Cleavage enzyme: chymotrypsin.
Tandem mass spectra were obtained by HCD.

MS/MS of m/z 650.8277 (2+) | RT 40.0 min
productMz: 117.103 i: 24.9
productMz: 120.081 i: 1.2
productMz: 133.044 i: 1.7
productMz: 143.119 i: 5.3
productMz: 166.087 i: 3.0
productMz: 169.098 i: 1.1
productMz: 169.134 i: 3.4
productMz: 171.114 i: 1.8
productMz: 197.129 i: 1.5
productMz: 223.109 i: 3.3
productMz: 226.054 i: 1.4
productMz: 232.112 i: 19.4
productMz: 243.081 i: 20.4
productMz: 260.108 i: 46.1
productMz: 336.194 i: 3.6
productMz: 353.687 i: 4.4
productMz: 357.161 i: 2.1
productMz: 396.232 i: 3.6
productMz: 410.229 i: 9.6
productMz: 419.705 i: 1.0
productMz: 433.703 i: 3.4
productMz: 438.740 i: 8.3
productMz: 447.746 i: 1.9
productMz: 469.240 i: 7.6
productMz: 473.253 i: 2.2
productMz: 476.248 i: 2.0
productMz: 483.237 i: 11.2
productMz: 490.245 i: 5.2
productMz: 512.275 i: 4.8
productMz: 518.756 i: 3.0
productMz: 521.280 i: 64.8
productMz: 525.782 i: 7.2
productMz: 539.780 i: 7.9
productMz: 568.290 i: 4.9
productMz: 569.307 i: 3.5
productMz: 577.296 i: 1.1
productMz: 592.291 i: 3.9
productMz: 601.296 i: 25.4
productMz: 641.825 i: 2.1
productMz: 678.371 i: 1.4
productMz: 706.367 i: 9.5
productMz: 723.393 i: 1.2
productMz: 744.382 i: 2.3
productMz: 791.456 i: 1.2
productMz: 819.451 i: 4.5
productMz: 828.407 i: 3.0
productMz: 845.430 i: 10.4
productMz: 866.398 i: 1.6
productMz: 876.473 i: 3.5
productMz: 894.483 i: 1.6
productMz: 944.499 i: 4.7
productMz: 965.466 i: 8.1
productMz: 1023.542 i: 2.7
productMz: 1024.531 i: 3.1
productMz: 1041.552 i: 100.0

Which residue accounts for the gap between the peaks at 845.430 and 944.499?
gap=99.069; residue=valine (V); residue mass=99.068

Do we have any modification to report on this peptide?
Yes, it has carbamidomethylation on C2.

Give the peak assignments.
166.09 (y1 +F), 223.11 (y2 +G), 336.19 (y3 +L), 473.25 (y4 +H), 744.38 (y6 +RD), 845.43 (y7 +T), 944.50 (y8 +V), 1041.55 (y9 +P), 521.28 (y9^2), 601.30 (y10^2 +C(+57.02)), 260.11 (b2 +VC(+57.02)), 357.16 (b3 +P), 828.41 (b7), 965.47 (b8 +H), 483.24 (b8^2), 539.78 (b9^2 +L), 568.29 (b10^2 +G), 1023.54 (y9-18), 1024.53 (y9-17), 512.28 (y9-18^2), 592.29 (y10-18^2), 232.11 (a2), 641.83 (prec-18^2), 143.12 (int LG-28), 169.13 (int PV-28), 171.11 (int LG), 197.13 (int PV), 569.31 (int PVTRD), 706.37 (int PVTRDH), 120.08 (imm. F), 133.04 (imm. C(cam))

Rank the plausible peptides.
VC(+57.02)PVTRDHLGF [very high, 99%]

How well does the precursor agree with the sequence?
That is an error of +1.1 ppm, since the calculated m/z is 650.8270.

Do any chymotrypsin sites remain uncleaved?
Missed after L9; count 1.

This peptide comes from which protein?
Carboxypeptidase N subunit 2 (CPN2, P22792), residues 444 to 454.